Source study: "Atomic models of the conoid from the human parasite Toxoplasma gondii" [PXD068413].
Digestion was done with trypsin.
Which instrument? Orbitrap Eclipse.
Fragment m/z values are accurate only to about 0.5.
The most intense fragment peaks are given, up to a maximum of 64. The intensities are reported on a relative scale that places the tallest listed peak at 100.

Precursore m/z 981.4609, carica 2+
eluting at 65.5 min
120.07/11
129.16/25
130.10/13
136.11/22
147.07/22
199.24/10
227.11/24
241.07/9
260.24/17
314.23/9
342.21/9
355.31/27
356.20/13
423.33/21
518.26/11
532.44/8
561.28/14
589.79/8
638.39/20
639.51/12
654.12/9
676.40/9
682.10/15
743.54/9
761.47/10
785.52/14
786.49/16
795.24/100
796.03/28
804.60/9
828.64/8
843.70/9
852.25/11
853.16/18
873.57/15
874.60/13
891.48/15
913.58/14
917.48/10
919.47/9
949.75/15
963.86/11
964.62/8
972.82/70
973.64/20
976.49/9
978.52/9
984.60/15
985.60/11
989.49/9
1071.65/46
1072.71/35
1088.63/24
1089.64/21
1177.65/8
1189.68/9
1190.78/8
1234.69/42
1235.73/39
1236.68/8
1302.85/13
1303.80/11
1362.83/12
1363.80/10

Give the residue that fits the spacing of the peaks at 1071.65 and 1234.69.
The two peaks differ by 163.04; this matches tyrosine (Y), residue mass 163.06.

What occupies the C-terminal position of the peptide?
K (lysine).

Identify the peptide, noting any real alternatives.
EEDPEKYSAQFSQYIK, 0.99

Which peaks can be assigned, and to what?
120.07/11 immonium F
129.16/25 y1-H2O
130.10/13 ?
136.11/22 immonium Y
147.07/22 y1
199.24/10 ?
227.11/24 ?
241.07/9 b2-H2O
260.24/17 y2
314.23/9 ?
342.21/9 ?
355.31/27 ?
356.20/13 ?
423.33/21 y3
518.26/11 ?
532.44/8 ?
561.28/14 ?
589.79/8 ?
638.39/20 y5
639.51/12 ?
654.12/9 ?
676.40/9 ?
682.10/15 y11^2
743.54/9 ?
761.47/10 ?
785.52/14 y6
786.49/16 ?
795.24/100 y13^2
796.03/28 ?
804.60/9 ?
828.64/8 ?
843.70/9 ?
852.25/11 ?
853.16/18 ?
873.57/15 ?
874.60/13 ?
891.48/15 b7
913.58/14 y7
917.48/10 ?
919.47/9 ?
949.75/15 ?
963.86/11 ?
964.62/8 ?
972.82/70 parent-H2O^2
973.64/20 ?
976.49/9 ?
978.52/9 b8
984.60/15 y8
985.60/11 y8 M+1
989.49/9 ?
1071.65/46 y9
1072.71/35 y9 M+1
1088.63/24 ?
1089.64/21 ?
1177.65/8 b10
1189.68/9 ?
1190.78/8 ?
1234.69/42 y10
1235.73/39 y10 M+1
1236.68/8 ?
1302.85/13 ?
1303.80/11 ?
1362.83/12 y11
1363.80/10 y11 M+1

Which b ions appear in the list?
b7, b8 and b10.

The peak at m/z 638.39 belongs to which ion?
m/z 638.39 is labelled y5, which refers to the last 5 residues (SQYIK), charge 1+.

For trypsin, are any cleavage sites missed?
Yes: after K6 (1 in all).

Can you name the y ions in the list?
y1, y2, y3, y5, y6, y7, y8, y9, y10, y11 and y13.